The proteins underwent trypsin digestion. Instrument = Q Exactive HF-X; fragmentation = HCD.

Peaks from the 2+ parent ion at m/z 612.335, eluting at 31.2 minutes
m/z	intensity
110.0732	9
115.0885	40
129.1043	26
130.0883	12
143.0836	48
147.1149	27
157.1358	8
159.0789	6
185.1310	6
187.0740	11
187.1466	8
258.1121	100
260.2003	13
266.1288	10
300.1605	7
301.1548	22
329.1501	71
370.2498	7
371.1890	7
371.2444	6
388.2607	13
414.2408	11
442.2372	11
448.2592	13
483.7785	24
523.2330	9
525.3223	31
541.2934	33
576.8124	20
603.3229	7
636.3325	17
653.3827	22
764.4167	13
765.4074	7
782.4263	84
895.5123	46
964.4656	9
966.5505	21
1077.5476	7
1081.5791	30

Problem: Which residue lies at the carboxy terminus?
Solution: Lysine, K.

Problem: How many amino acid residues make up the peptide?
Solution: It has 11 residues.

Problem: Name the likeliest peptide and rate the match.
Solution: AADAIEQHQLK
Confidence: 99%

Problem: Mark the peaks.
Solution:
mz,ion
110.07,imm H
115.09,a2
129.10,y1-18
130.09,y1-17
143.08,b2
147.11,y1
157.14,AI-28 internal
159.08,AD-28 internal
185.13,AI internal
187.07,AD internal
258.11,b3
260.20,y2
266.13,QH internal
300.16,DAI internal
301.15,a4
329.15,b4
370.25,y3-18
388.26,y3
414.24,a5
442.24,b5
448.26,y7(2+)
483.78,y8(2+)
523.23,EQHQ internal
525.32,y4
541.29,y9(2+)
576.81,y10(2+)
603.32,precursor-18(2+)
653.38,y5
764.42,y6-18
765.41,y6-17
782.43,y6
895.51,y7
964.47,b9
966.55,y8
1077.55,b10
1081.58,y9

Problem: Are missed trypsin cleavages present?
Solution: It has none.